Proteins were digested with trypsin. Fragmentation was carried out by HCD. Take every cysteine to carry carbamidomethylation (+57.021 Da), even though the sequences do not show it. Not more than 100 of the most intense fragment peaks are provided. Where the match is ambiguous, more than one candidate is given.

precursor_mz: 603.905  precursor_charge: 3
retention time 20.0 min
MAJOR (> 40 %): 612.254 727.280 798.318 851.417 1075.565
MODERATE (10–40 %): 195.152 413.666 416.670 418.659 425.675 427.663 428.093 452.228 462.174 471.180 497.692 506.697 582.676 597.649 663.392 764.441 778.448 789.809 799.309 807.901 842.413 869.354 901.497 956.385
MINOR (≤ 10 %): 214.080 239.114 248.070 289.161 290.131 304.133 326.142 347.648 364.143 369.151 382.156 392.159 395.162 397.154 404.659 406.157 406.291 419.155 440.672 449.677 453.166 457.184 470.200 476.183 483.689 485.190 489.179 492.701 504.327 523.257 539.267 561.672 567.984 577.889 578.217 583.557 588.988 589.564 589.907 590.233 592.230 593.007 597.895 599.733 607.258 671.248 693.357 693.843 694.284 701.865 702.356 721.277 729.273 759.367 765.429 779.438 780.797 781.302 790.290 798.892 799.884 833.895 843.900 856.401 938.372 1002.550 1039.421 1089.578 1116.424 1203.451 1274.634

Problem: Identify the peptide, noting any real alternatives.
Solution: (carb)-STHTHSCSAADCYNR [99%]

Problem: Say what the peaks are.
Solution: b2-H2O+ = 214.080 | int TH = 239.114 | int SC = 248.070 | y2+ = 289.161 | b5++ = 304.133 | int THS = 326.142 | b6++ = 347.648 | y5++ = 364.143 | b3+ = 369.151 | b7-H2O++ = 418.659 | b7++ = 427.663 | y3+ = 452.228 | b8-H2O++ = 462.174 | b4+ = 470.200 | b8++ = 471.180 | b9-H2O++ = 497.692 | b9++ = 506.697 | parent-H2O+++ = 597.895 | b11++ = 599.733 | b5+ = 607.258 | y4+ = 612.254 | b6+ = 694.284 | y12++ = 721.277 | y5+ = 727.280 | y13-H2O++ = 780.797 | y13-H2O++ isotope = 781.302 | y13++ = 789.809 | y6+ = 798.318 | y7+ = 869.354 | y8-H2O+ = 938.372 | y8+ = 956.385 | y9+ = 1116.424 | y10+ = 1203.451

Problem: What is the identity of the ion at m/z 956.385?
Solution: Ion: y8+. m/z: 956.385. Corresponds to the last 8 residues (SAADCYNR), charge 1+.